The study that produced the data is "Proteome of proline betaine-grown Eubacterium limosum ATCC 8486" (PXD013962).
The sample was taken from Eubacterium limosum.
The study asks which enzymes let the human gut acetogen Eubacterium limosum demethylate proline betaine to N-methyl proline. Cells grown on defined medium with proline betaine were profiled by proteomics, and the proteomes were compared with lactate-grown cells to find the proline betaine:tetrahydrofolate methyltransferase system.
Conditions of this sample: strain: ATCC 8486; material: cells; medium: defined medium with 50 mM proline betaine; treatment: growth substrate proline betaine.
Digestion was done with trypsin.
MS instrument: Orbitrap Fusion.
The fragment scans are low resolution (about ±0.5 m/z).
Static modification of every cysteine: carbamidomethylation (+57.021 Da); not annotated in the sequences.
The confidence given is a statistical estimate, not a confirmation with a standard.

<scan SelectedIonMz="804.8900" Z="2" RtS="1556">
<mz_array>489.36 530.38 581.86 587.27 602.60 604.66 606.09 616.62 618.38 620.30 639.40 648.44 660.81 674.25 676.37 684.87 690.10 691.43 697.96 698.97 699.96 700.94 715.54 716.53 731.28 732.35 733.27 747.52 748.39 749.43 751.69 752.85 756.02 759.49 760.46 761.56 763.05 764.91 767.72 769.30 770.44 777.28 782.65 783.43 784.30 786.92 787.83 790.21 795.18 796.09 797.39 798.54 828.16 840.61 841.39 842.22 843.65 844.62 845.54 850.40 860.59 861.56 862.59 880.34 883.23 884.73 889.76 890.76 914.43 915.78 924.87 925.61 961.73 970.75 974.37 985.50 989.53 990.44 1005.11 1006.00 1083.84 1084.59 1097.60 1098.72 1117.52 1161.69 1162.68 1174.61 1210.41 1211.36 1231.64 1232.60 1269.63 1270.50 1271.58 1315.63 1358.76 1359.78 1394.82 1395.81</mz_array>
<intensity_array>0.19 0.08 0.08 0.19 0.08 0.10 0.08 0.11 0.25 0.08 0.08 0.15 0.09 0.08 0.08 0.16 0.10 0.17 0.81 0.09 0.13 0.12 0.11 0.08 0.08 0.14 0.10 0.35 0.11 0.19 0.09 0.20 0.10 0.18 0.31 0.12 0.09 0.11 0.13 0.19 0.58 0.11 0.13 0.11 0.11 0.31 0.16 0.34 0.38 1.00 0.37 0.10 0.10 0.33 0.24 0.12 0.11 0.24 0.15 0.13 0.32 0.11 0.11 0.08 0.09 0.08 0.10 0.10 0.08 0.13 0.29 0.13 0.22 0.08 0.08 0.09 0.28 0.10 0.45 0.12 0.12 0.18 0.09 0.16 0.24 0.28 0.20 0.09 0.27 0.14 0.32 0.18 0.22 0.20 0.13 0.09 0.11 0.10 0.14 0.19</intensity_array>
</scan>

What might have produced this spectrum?
- TLYNQELEEDNLK (0.99)

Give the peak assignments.
- precursor-H2O 2+, 796.09
- y11 2+, 697.96
- y6, 747.52
- y10, 1231.64
- y7, 860.59
- y8, 989.53
- y5, 618.38
- y9, 1117.52
- y4, 489.36
- b6, 749.43
- y10 13C, 1232.60
- b6-NH3, 732.35
- y11, 1394.82
- y6 13C, 748.39
- y7 13C, 861.56
- y8 13C, 990.44
- b8-NH3, 974.37
- b5, 620.30

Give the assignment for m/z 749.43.
That peak, m/z 749.43, is b6: the first 6 residues (TLYNQE), charge 1+.

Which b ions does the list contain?
b5 and b6.

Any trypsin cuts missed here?
No, none.